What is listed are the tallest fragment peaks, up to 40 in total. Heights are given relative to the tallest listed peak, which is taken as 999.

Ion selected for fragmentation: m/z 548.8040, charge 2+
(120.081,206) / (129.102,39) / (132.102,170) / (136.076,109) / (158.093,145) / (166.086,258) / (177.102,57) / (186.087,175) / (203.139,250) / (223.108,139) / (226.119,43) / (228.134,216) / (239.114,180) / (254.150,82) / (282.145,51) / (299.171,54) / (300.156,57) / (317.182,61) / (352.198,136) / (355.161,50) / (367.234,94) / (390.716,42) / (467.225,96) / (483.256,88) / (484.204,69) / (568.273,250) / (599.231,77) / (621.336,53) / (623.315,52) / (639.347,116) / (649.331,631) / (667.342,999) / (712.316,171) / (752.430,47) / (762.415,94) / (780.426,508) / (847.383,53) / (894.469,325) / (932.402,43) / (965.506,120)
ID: THIDTVINAL
Estimated confidence: firm, 99%
Modified residues: none
Monoisotopic mass: 1095.5924 Da
Backbone bonds with an ion: 8 of 9
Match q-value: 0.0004
Protein match: AP-2 complex subunit alpha-1 (AP2A1, O95782)
Location: 368-377
Protein's organism: Homo sapiens
Precursor neutral mass: 1095.593 Da
Peaks accounted for:
(120.081,206) [unassigned] / (129.102,39) [unassigned] / (132.102,170) [y1] / (136.076,109) [unassigned] / (158.093,145) [internal-NA-CO] / (166.086,258) [unassigned] / (177.102,57) [unassigned] / (186.087,175) [internal-NA] / (203.139,250) [y2] / (223.108,139) [unassigned] / (226.119,43) [unassigned] / (228.134,216) [internal-IN] / (239.114,180) [b2] / (254.150,82) [unassigned] / (282.145,51) [unassigned] / (299.171,54) [y3-H2O] / (300.156,57) [y3-NH3] / (317.182,61) [y3] / (352.198,136) [b3] / (355.161,50) [unassigned] / (367.234,94) [unassigned] / (390.716,42) [b7++] / (467.225,96) [b4] / (483.256,88) [b9++] / (484.204,69) [unassigned] / (568.273,250) [b5] / (599.231,77) [unassigned] / (621.336,53) [unassigned] / (623.315,52) [unassigned] / (639.347,116) [a6] / (649.331,631) [b6-H2O] / (667.342,999) [b6] / (712.316,171) [unassigned] / (752.430,47) [a7] / (762.415,94) [b7-H2O] / (780.426,508) [b7] / (847.383,53) [unassigned] / (894.469,325) [b8] / (932.402,43) [unassigned] / (965.506,120) [b9]

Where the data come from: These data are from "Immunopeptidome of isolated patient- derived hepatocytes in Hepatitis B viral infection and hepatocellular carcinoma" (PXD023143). The material is from Homo sapiens. The sample: extract: HLA-I bound peptides (immunoprecipitation). No protease digestion was performed before the peptides were measured. Which instrument and fragmentation? Orbitrap Fusion Lumos and HCD.